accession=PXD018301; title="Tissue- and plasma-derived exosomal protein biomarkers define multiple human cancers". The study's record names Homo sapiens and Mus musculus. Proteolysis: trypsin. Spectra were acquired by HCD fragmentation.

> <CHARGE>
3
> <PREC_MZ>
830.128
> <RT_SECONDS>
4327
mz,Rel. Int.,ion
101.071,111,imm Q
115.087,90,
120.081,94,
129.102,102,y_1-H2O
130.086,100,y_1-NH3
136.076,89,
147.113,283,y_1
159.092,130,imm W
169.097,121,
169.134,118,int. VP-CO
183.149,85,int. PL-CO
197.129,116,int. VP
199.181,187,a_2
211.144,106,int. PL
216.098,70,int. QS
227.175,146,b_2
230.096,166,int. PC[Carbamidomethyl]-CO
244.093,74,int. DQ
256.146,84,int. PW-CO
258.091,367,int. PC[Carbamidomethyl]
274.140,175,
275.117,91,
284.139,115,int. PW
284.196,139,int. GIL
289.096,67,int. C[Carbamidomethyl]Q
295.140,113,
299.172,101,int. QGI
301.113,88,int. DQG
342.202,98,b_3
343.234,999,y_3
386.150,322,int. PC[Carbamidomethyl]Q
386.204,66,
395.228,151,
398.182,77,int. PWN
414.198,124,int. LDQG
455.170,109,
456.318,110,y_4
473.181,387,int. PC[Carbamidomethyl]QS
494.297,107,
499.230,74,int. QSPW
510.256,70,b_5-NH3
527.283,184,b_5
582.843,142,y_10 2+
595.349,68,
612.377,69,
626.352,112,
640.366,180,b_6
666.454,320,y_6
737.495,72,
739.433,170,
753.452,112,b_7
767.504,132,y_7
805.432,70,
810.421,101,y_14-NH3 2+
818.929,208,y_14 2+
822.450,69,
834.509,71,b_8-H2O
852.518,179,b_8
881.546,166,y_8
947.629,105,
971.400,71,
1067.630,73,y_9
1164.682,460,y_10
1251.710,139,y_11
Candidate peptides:
  LLDQGILVPC[Carbamidomethyl]QSPWNTPLLPVK - 0.99
PTMs: carbamidomethylation on C10; Formula: C115H186N28O31S; Theoretical neutral mass: 2487.3560 Da; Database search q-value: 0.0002; Neutral mass: 2487.362 Da